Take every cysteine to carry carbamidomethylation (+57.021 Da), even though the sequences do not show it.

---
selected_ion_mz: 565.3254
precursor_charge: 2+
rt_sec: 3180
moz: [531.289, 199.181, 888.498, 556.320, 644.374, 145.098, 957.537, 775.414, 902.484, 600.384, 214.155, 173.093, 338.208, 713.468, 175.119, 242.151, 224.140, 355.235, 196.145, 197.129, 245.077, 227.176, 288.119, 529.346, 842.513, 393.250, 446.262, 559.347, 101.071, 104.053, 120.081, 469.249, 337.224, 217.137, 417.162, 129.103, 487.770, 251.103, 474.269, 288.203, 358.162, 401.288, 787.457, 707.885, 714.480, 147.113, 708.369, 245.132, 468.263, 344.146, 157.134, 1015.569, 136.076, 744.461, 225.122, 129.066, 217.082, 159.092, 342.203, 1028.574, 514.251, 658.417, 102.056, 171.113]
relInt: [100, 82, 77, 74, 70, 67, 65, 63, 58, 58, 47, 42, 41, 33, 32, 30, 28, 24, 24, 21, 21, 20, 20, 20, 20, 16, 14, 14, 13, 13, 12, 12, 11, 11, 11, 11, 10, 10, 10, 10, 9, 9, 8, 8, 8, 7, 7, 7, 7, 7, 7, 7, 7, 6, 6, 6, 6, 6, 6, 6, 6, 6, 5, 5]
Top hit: QLLMIGGLER (confidence 50%); or QLLMIGGIER (confidence 50%)
Mass alone cannot separate the I and L versions.
Peak labels (first sequence): 175.119 -> y1, 474.269 -> y4, 531.289 -> y5, 644.374 -> y6, 775.414 -> y7, 888.498 -> y8, 242.151 -> b2, 355.235 -> b3, 224.140 -> b2-H2O, 225.122 -> b2-NH3, 337.224 -> b3-H2O, 338.208 -> b3-NH3, 468.263 -> b4-H2O, 469.249 -> b4-NH3, 101.071 -> a1, 214.155 -> a2, 556.320 -> p-H2O++, 171.113 -> IG internal, 199.181 -> LL-CO internal, 217.137 -> LM-CO internal, 227.176 -> LL internal, 245.132 -> LM internal, 102.056 -> immonium E, 104.053 -> immonium M

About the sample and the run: Organism of origin: Cohnella sp. Protease: trypsin. Tandem mass spectra were obtained on Q Exactive HF by means of HCD fragmentation.